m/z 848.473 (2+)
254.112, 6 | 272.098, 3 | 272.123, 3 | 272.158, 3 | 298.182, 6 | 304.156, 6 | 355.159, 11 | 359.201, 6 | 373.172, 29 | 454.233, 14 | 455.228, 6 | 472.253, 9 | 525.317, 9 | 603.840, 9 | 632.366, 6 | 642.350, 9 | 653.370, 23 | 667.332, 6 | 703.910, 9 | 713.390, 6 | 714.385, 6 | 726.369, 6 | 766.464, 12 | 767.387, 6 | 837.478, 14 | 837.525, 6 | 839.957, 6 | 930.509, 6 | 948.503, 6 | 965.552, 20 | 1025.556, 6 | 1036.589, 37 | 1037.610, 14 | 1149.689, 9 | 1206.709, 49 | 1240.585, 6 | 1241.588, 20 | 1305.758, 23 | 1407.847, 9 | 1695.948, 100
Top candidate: STTTVGLAQALGAHLQK (confidence 0.99)
Elemental formula: C73H126N22O24 | Monoisotopic mass: 1694.9315 Da | Explained intensity: 69% | Bonds covered: 10 of 16 | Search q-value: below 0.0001 | Measured neutral mass: 1694.931 Da
Peak identities:
* 272.123 = b3-H2O
* 373.172 = b4-H2O
* 525.317 = y4
* 603.840 = y12 2+
* 642.350 = b7-H2O
* 653.370 = y6
* 703.910 = y14 2+
* 713.390 = b8-H2O
* 766.464 = y7
* 837.478 = y8
* 839.957 = precursor-NH3 2+
* 965.552 = y9
* 1025.556 = b11-H2O
* 1036.589 = y10
* 1149.689 = y11
* 1206.709 = y12
* 1305.758 = y13
* 1695.948 = precursor

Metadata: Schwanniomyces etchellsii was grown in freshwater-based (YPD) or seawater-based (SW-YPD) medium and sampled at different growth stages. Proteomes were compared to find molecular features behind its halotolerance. Sample details: organism: Schwanniomyces etchellsii; strain: CECT 11406; material: yeast cells. Protease: trypsin. Instrument = TripleTOF 6600+.